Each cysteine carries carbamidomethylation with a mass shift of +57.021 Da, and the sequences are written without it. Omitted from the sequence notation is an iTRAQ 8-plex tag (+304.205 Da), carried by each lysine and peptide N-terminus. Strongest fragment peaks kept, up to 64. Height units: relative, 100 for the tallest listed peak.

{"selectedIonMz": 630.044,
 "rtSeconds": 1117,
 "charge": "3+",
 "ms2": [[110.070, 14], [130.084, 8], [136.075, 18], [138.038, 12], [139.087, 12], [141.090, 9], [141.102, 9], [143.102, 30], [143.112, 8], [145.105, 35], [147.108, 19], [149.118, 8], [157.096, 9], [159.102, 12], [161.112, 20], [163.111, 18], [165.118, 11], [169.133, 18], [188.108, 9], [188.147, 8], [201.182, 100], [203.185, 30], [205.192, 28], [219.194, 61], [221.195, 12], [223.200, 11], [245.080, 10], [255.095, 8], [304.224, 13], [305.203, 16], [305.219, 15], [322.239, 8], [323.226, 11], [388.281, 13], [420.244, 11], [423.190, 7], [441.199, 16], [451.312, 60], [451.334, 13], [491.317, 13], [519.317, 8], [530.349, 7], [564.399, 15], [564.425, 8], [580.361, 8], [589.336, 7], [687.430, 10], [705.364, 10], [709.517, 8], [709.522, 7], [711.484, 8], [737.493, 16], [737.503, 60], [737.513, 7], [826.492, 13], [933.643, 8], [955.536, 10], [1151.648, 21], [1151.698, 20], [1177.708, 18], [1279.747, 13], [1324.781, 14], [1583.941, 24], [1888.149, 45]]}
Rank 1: KPVEDFLK [99%]
Calculated mass: 1887.1598 Da
Backbone bonds with an ion: 6 of 7
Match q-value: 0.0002
Order taken from the database: P2-V3
Ion assignments:
451.312	y1
564.399	y2
580.361	b5-H2O(2+)
589.336	b5(2+)
709.517	a1
711.484	y3
737.513	b1
826.492	y4
933.643	b3
955.536	y5
1151.648	y7
1177.708	b5
1324.781	b6
1888.149	parent

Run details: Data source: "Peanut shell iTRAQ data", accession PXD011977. Sample origin: Arachis hypogaea. iTRAQ-labelled peptides pooled, fractionated by high-pH (pH 9.8) reversed-phase HPLC on a Prominence system, fractions analysed on a TripleTOF 5600. Experimental condition: run type: fraction series; material: shell; extract: high-pH reversed-phase peptide fraction; itraq channels: mixed treatment conditions. Digestion protease: trypsin. The experiment used TripleTOF 5600 as its mass spectrometer.